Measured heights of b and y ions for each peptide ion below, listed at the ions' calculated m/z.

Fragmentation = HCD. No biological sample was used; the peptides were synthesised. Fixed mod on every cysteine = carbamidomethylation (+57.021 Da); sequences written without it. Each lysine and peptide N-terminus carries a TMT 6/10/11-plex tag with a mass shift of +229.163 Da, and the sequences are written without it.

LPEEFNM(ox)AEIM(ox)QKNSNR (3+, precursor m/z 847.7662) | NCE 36
175.119	140 "y1+"
289.162	50 "y2+"
343.254	999 "b1+"
376.194	40 "y3+"
424.251	30 "y5++"
440.307	20 "b2+"
488.280	40 "y6++"
490.237	70 "y4+"
561.798	20 "y7++"
569.350	100 "b3+"
618.340	50 "y8++"
682.861	20 "y9++"
698.392	210 "b4+"
718.380	30 "y10++"
845.461	120 "b5+"
922.453	10 "y13++"
959.504	130 "b6+"
975.553	60 "y6+"
1100.022	70 "y16++"
1106.539	20 "b7+"
1122.589	30 "y7+"
1177.576	10 "b8+"
1184.090	10 "b16++"
1235.673	20 "y8+"
1306.619	20 "b9+"
1364.715	20 "y9+"
1435.752	10 "y10+"

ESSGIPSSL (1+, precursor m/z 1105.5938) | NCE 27
359.213	50 "b1+"
403.219	70 "y4+"
446.245	40 "b2+"
533.277	40 "b3+"
590.298	140 "b4+"
703.382	999 "b5+"
747.388	10 "y8+"
800.435	20 "b6+"
887.467	50 "b7+"
974.499	50 "b8+"

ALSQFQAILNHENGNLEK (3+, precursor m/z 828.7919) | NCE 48
301.207	440 "b1+"
366.726	20 "y4++"
376.276	370 "y1+"
414.291	370 "b2+"
501.323	370 "b3+"
505.318	160 "y2+"
618.402	60 "y3+"
629.382	999 "b4+"
732.445	50 "y4+"
776.450	380 "b5+"
789.467	70 "y5+"
903.510	80 "y6+"
904.509	390 "b6+"
975.546	260 "b7+"
1032.552	40 "y7+"
1088.630	70 "b8+"
1201.714	30 "b9+"

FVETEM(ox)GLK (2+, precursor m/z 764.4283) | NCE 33
376.276	659 "y1+"
377.239	999 "b1+"
476.307	649 "b2+"
489.360	140 "y2+"
546.381	470 "y3+"
605.350	719 "b3+"
693.417	140 "y4+"
706.397	260 "b4+"
822.459	80 "y5+"
835.440	480 "b5+"
923.507	160 "y6+"
982.475	90 "b6+"
1039.497	100 "b7+"
1052.550	170 "y7+"
1151.618	200 "y8+"
1152.581	120 "b8+"

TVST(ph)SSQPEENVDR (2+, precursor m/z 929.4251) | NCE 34
175.119	999 "y1+"
290.146	80 "y2+"
331.218	729 "b1+"
389.214	70 "y3+"
430.286	749 "b2+"
503.257	340 "y4+"
517.318	310 "b3+"
632.300	250 "y5+"
698.332	30 "b4+"
858.395	859 "y7+"
986.454	130 "y8+"
1000.455	140 "b7+"
1073.486	170 "y9+"
1160.518	559 "y10+"

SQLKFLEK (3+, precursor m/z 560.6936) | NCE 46
317.202	619 "b1+"
376.276	699 "y1+"
445.261	999 "b2+"
458.305	290 "b4++"
505.318	509 "y2+"
531.839	170 "b5++"
558.345	480 "b3+"
561.868	60 "y5++"
588.381	70 "b6++"
618.402	460 "y3+"
652.903	40 "b7++"
682.439	20 "y7++"
765.471	390 "y4+"
915.603	40 "b4+"
1062.671	20 "b5+"

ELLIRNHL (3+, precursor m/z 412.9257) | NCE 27
132.102	200 "y1+"
269.161	40 "y2+"
326.698	20 "y5++"
359.213	110 "b1+"
427.787	150 "b5++"
439.782	40 "y7++"
472.297	220 "b2+"
484.808	619 "b6++"
553.338	999 "b7++"
585.381	100 "b3+"
652.389	50 "y5+"
765.473	10 "y6+"

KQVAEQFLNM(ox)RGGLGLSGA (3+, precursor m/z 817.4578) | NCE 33
147.076	200 "y2+"
234.108	370 "y3+"
294.218	120 "b1++"
347.193	40 "y4+"
358.247	270 "b2++"
404.214	40 "y5+"
407.781	470 "b3++"
443.300	400 "b4++"
507.821	669 "b5++"
571.850	999 "b6++"
587.428	70 "b1+"
645.385	739 "b7++"
701.927	380 "b8++"
715.487	40 "b2+"
758.948	230 "b9++"
787.442	130 "y9+"
814.555	70 "b3+"
885.592	60 "b4+"
967.538	50 "b13++"
1014.635	80 "b5+"
1024.080	70 "b14++"
1048.520	90 "y11+"
1052.590	100 "b15++"
1109.133	60 "b16++"
1142.693	60 "b6+"
1152.649	40 "b17++"
1161.604	80 "y12+"
1308.673	60 "y13+"